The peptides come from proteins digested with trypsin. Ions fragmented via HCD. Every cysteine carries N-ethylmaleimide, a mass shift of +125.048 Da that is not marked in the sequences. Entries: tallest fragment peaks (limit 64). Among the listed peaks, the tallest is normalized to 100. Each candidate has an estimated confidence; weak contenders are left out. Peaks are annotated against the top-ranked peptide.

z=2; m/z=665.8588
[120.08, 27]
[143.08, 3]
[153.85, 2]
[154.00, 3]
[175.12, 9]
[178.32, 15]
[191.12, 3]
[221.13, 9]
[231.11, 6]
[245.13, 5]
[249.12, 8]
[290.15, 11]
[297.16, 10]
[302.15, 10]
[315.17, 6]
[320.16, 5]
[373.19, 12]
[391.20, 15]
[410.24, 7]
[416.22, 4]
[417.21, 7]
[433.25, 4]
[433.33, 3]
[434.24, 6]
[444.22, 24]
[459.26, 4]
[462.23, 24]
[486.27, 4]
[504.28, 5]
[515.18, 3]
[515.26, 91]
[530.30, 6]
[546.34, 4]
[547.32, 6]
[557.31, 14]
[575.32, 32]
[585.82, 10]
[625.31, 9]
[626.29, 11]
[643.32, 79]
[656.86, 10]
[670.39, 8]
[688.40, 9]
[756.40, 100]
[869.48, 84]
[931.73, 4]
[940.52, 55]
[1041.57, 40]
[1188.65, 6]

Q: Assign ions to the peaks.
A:
| m/z | ion |
|---|---|
| 120.08 | imm F |
| 143.08 | b2 |
| 175.12 | y1 |
| 221.13 | internal FT-CO |
| 231.11 | internal FT-H2O |
| 249.12 | internal FT |
| 290.15 | b3 |
| 302.15 | internal AFT-H2O |
| 320.16 | internal AFT |
| 373.19 | b4-H2O |
| 391.20 | b4 |
| 434.24 | a5 |
| 444.22 | b5-H2O |
| 462.23 | b5 |
| 515.26 | y4 |
| 557.31 | b6-H2O |
| 575.32 | b6 |
| 585.82 | y10-H2O++ |
| 625.31 | y5-H2O |
| 626.29 | y5-NH3 |
| 643.32 | y5 |
| 656.86 | precursor-H2O++ |
| 670.39 | b7-H2O |
| 688.40 | b7 |
| 756.40 | y6 |
| 869.48 | y7 |
| 940.52 | y8 |
| 1041.57 | b10 |
| 1188.65 | y10 |

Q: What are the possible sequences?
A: AAFTALIQPQDR [very strong, 99%]

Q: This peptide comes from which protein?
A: glycine hydroxymethyltransferase (Rt10032_c12g4676, A0A511KJW0, Rhodotorula toruloides), residues 120 to 131 (shared; other genes: 2).